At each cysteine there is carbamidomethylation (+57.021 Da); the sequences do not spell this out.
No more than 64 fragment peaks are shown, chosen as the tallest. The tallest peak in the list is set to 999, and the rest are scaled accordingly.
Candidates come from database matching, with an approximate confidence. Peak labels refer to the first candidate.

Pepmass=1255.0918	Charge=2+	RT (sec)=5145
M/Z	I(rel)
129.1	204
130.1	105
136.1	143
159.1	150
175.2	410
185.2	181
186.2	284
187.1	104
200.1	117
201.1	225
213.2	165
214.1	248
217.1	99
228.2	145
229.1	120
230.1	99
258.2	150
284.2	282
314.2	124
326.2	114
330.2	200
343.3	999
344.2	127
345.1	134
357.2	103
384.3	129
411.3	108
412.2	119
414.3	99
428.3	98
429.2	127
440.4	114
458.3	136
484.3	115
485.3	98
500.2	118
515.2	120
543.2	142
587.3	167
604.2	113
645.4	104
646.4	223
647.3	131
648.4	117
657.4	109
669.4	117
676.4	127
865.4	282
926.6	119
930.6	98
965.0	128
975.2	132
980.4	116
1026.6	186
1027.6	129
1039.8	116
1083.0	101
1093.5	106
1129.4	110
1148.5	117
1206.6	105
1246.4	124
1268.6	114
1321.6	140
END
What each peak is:
136.1: imm. Y
175.2: y1+
186.2: a2+
214.1: b2+
228.2: y2-H2O+
326.2: y3-NH3+
343.3: y3+
345.1: b3+
414.3: b4-H2O+
458.3: y4+
543.2: b5-H2O+
587.3: y5+
646.4: a6+
657.4: b6-NH3+
865.4: y7+
975.2: y17++
980.4: y8+
1039.8: y18++
1093.5: y9+
1148.5: y20++
1206.6: y10+
1246.4: parent-H2O++
1321.6: y11+
Top candidate: NVMSELSGEKIDIIDYDEDPAR (firm)
Modified residues: none | Chemical formula: C106H169N27O41S | Calculated mass: 2508.1690 Da | Explained intensity: 46% | Cleavages seen: 13 of 21 | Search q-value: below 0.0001 | Species: Mycolicibacterium smegmatis | Stretches of unproven order: N1-V2, L6-I11, Y16-D17, P20-A21

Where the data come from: The sample is from Mycolicibacterium smegmatis. Recorded for this sample: material: whole cells; medium: Middlebrook 7H9; time: mid-exponential phase (OD600 0.8); genotype: wild type. Enzymatic digestion was performed using trypsin. MS instrument: Orbitrap Fusion. MS2 resolution: low (0.5 m/z tolerance).